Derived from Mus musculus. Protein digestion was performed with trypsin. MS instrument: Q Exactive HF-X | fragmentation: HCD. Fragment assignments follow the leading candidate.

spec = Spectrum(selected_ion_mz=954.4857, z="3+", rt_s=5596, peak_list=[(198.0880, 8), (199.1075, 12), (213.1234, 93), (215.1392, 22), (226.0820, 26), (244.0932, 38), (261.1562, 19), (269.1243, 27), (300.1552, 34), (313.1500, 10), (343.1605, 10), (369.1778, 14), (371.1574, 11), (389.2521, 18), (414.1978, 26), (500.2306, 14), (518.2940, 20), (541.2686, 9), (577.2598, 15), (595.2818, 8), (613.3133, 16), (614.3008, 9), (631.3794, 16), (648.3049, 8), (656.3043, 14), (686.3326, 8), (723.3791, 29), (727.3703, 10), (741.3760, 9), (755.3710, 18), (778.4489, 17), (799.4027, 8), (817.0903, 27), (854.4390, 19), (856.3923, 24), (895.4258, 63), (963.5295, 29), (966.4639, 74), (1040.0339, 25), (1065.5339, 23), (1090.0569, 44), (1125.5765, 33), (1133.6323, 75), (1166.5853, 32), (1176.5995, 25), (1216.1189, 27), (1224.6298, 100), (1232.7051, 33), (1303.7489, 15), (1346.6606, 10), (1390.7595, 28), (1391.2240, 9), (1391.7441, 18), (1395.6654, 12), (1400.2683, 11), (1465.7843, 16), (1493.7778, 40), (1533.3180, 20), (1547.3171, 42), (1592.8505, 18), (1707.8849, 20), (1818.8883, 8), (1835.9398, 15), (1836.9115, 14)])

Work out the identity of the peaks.
- 1224.6298: y23²⁺
- 1133.6323: y10
- 895.4258: b9-H2O
- 1090.0569: y20²⁺
- 1493.7778: y14
- 244.0932: internal-EN
- 300.1552: b3
- 1232.7051: y11
- 1125.5765: y21²⁺
- 963.5295: y8
- 1390.7595: y13
- 1216.1189: y23-NH3²⁺
- 226.0820: internal-EN-H2O
- 414.1978: b4
- 1707.8849: y16
- 518.2940: y4
- 261.1562: y2
- 854.4390: y16²⁺
- 1592.8505: y15
- 389.2521: y3
- 778.4489: y6
- 631.3794: y5
- 1835.9398: y17
- 1303.7489: y12
- 199.1075: internal-PT
- 343.1605: internal-VEN
- 313.1500: internal-NPT
- 595.2818: b6-NH3
- 1818.8883: y17-NH3

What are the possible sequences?
AVENPTATEIQDVCSAVGLNAFLEKNK
Match probability: 99%

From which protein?
Signal recognition particle 19 kDa protein (Srp19, Q9D7A6), residues 40 to 66 (not unique: other genes encoding it, 1).

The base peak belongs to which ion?
m/z 1224.6298 = y23²⁺; the last 23 residues (PTATEIQDVCSAVGLNAFLEKNK), charge 2+.

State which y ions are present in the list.
y2, y3, y4, y5, y6, y8, y10, y11, y12, y13, y14, y15, y16, y17, y20, y21 and y23.

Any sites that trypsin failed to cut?
Cleavage did not occur after K25; the total is 1.